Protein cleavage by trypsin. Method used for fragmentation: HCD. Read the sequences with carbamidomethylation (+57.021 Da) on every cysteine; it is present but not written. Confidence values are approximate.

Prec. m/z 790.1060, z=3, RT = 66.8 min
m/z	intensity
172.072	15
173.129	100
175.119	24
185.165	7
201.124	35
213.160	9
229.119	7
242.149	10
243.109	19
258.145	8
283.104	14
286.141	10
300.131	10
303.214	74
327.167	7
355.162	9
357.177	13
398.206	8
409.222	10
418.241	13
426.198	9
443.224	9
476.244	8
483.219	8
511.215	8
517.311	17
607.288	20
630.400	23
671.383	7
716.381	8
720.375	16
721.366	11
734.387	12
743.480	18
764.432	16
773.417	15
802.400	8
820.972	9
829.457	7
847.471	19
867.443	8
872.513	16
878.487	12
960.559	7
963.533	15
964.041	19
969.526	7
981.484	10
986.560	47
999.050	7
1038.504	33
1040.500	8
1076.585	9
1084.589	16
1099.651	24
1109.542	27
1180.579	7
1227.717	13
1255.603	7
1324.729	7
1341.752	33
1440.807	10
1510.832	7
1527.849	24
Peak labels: y1 +R (175.119); y2 +K (303.214); y3 +D (418.241); y4 +V (517.311); y5 +I (630.400); y6 +I (743.480); y7 +E (872.513); y8 +N (986.560); y9 +L (1099.651); y10 +Q (1227.717); y11 +N (1341.752); y11(2+) (671.383); y12 +V (1440.807); y13 +S (1527.849); y13(2+) (764.432); y14(2+) +I (820.972); y15(2+) +D (878.487); y17(2+) +GL (963.533); y18(2+) +A (999.050); y20(2+) +GN (1084.589); b2 +SI (201.124); b3 +G (258.145); b5 +NA (443.224); y8-NH3 (969.526); y11-NH3 (1324.729); y13-NH3 (1510.832); b4-NH3 (355.162); b5-NH3 (426.198); b6-NH3 (483.219); a2 (173.129); GN internal (172.072); IV-CO internal (185.165); IV internal (213.160); LD internal (229.119); QL internal (242.149); NQ internal (243.109); GLD internal (286.141); GNAG internal (300.131); LNE internal (357.177); y17(2+) isotope (964.041)
What it could be:
* SIGNAGLDISVNQLNEIIVDKR	0.90
PTMs: none; Formula: C101H174N30O35; Precursor mass error: +8.6 ppm; Explained intensity: 72%; Precursor neutral mass: 2367.296 Da